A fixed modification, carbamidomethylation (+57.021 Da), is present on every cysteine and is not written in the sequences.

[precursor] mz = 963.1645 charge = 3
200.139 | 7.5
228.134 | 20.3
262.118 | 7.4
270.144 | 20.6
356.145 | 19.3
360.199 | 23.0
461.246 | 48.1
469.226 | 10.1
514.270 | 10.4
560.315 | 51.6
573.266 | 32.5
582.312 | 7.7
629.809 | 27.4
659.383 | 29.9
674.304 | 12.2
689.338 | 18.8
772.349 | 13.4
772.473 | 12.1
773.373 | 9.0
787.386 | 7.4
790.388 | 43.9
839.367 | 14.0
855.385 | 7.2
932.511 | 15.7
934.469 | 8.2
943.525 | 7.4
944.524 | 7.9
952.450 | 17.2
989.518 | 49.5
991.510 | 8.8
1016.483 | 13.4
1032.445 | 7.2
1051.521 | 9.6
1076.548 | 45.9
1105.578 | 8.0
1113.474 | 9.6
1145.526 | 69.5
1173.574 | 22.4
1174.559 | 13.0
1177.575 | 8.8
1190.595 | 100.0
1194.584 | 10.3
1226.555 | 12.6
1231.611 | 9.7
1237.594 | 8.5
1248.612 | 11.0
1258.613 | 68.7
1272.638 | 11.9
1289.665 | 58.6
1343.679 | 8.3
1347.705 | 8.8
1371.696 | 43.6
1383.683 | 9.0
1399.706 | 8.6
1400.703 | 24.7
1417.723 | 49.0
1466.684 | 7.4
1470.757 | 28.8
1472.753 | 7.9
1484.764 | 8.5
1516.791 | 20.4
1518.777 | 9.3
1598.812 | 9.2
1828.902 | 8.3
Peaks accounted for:
- 360.199: y3
- 461.246: y4
- 560.315: y5
- 659.383: y6
- 772.473: y7
- 989.518: y9
- 1076.548: y10
- 1190.595: y11
- 1289.665: y12
- 1417.723: y13
- 1516.791: y14
- 689.338: b6
- 790.388: b7
- 1016.483: b9
- 1145.526: b10
- 573.266: b10²⁺
- 1258.613: b11
- 629.809: b11²⁺
- 1371.696: b12
- 1470.757: b13
- 1598.812: b14
- 1173.574: y11-NH3
- 1272.638: y12-NH3
- 1399.706: y13-H2O
- 1400.703: y13-NH3
- 200.139: internal VQ-CO
- 228.134: internal VQ
- 356.145: internal PEE
- 469.226: internal PEEL
- 582.312: internal PEELL
Suggested sequence: LYAHGFTPEELLVQVNSGCLVVTGQR (99%)
Calculated mass: 2886.4698 Da; Mass error: +0.6 ppm; Explained intensity: 74%; From protein: Heat shock protein beta-9 (JEQ12_002744, A0A6P7EJ40); Protein's organism: Ovis aries; Neutral mass: 2886.472 Da; Residues the ladder does not order: L1-F6, P8-E9, G18-C19, G24-R26

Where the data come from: Sample origin: Ovis aries. Label-free shotgun proteomics of sperm from tropically adapted hair rams classified as high or low semen freezability based on the loss of post-thaw motility. Each ram contributed two pooled sperm samples, from odd- and even-numbered collection days, each run in technical duplicate. The aim was to find proteins linked to sperm cryotolerance. Washed sperm lysed in urea buffer, acetone-precipitated, reduced with DTT, alkylated with iodoacetamide, trypsin digested, C18 desalted; nano-UHPLC C18 with 170 min gradient, Q Exactive Plus, positive-mode DDA top-20 HCD, technical duplicates. Sample details: strain: hair sheep. Protein digestion was performed with trypsin. Run on Q Exactive Plus.